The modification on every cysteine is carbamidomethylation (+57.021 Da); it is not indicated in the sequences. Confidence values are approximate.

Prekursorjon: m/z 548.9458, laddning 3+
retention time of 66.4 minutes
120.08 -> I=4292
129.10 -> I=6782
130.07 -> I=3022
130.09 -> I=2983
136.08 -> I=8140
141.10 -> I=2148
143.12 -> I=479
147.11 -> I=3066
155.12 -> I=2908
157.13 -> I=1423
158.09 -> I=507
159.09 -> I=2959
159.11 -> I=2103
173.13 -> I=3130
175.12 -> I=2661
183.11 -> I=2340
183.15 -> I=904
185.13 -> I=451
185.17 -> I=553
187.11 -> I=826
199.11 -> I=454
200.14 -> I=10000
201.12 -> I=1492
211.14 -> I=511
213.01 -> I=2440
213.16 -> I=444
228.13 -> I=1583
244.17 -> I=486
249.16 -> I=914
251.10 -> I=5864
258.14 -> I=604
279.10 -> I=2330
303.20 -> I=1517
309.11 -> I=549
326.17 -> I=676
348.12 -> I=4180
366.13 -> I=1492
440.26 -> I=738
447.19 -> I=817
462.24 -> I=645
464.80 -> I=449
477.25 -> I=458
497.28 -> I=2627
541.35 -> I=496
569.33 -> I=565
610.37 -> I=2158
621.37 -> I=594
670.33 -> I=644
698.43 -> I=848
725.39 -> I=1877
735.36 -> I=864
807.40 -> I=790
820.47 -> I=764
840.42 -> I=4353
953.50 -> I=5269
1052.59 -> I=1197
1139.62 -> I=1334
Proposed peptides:
* NIDYSVLDDIGHGVK	confident, 99%
Calculated mass: 1643.8155 Da
Error: +0.0 ppm
Share of listed intensity explained: 60%
Bond coverage: 9 of 14
Protein's organism: Dreissena polymorpha
Residues whose order the peaks leave open: N1-I2, D3-V6, G13-V14
What each peak is: 147.11 is y(1) +K | 303.20 is y(3) +GV | 440.26 is y(4) +H | 497.28 is y(5) +G | 610.37 is y(6) +I | 725.39 is y(7) +D | 840.42 is y(8) +D | 953.50 is y(9) +L | 477.25 is y(9)^2 | 228.13 is b(2) +NI | 129.10 is y(1)-18 | 130.09 is y(1)-17 | 200.14 is a(2) | 159.11 is SV-28 internal | 185.17 is VL-28 internal | 187.11 is SV internal | 213.16 is VL internal | 251.10 is YS internal | 279.10 is DY internal | 348.12 is DYS-18 internal | 366.13 is DYS internal | 136.08 is imm(Y)

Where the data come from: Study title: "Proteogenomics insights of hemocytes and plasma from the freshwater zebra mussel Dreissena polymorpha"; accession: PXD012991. Sample source (organism): Dreissena polymorpha. Peptides were generated by digestion with trypsin. Run on Q Exactive.